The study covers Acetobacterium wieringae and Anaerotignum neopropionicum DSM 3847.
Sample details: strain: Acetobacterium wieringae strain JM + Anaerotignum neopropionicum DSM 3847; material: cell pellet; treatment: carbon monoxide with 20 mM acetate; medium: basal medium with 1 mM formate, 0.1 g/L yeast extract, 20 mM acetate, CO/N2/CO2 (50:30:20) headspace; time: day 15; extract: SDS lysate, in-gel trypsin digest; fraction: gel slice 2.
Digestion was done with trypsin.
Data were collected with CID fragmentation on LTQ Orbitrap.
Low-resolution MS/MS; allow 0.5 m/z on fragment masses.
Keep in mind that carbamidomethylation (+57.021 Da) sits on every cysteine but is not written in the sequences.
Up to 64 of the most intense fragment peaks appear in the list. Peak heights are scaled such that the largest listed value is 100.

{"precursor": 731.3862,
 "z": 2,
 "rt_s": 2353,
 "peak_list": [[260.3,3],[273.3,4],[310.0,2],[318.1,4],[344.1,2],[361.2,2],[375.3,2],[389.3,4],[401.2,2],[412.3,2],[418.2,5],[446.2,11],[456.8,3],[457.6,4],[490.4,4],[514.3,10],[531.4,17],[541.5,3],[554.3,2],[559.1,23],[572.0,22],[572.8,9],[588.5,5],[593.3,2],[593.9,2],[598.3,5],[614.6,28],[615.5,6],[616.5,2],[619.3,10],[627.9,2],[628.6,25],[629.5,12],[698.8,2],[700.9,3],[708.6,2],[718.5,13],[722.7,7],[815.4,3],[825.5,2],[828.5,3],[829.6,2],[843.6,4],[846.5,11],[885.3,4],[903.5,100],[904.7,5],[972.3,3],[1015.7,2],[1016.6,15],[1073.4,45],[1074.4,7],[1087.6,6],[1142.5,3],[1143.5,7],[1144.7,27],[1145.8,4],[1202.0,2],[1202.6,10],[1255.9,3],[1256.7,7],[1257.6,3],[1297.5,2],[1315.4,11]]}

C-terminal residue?
K (lysine).

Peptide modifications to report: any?
No.

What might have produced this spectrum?
FGIAGIGQVEDDIK
Match confidence: secure

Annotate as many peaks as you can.
260.3 y2+
318.1 b3+
361.2 a4+
375.3 y3+
389.3 b4+
418.2 a5+
446.2 b5+
490.4 y4+
531.4 a6+
541.5 b6-H2O+
559.1 b6+
588.5 a7+
598.3 b7-H2O+
619.3 y5+
718.5 y6+
825.5 b9-H2O+
828.5 y7-H2O+
829.6 y7-H2O+ isotope
843.6 b9+
846.5 y7+
903.5 y8+
1016.6 y9+
1073.4 y10+
1074.4 y10+ isotope
1087.6 b11+
1144.7 y11+
1145.8 y11+ isotope
1202.6 b12+

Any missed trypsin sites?
No.

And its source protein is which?
Hydroxylamine reductase (hcp_2, A0A136WGP4, Anaerotignum neopropionicum), residues 525 to 538.

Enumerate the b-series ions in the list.
b3, b4, b5, b6, b9, b11 and b12.